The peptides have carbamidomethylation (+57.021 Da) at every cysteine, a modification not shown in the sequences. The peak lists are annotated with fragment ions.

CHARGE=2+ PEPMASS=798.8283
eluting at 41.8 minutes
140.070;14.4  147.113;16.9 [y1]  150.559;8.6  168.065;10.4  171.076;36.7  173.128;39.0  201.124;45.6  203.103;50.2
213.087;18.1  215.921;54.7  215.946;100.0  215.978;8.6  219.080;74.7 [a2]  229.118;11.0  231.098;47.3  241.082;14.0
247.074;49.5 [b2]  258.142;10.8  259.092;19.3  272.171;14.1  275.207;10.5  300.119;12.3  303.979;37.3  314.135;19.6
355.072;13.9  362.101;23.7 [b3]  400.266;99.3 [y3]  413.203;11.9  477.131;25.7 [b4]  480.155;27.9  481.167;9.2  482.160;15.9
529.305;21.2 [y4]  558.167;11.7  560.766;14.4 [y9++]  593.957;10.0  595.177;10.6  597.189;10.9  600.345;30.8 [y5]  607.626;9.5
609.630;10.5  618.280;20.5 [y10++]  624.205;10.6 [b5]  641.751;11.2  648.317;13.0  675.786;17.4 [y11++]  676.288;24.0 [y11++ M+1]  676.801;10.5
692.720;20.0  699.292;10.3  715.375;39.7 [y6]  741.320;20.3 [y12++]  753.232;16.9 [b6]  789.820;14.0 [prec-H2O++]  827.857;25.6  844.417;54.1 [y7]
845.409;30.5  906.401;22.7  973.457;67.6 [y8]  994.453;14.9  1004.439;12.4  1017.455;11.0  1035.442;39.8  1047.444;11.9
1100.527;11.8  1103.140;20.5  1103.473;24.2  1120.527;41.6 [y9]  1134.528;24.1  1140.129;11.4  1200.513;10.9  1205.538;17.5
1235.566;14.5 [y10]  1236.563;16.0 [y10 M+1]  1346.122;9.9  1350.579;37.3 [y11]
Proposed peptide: DMDDFEEDAEPRK
Estimated confidence: almost certain, 99%
Calculated mass: 1595.6410 Da
Precursor error: +0.7 ppm
Intensity explained: 41%
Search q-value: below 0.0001
Protein match: 45 kDa calcium-binding protein (SDF4, Q3ZBZ1)
Species: Bos taurus
Neutral mass: 1595.642 Da
Order not shown by the fragments: P11-R12

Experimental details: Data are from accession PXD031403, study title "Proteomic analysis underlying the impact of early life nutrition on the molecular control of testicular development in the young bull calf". The biological material was derived from Bos taurus. Proteins were cut into peptides with trypsin. The fragmentation method was HCD, and the measurements were made on Q Exactive.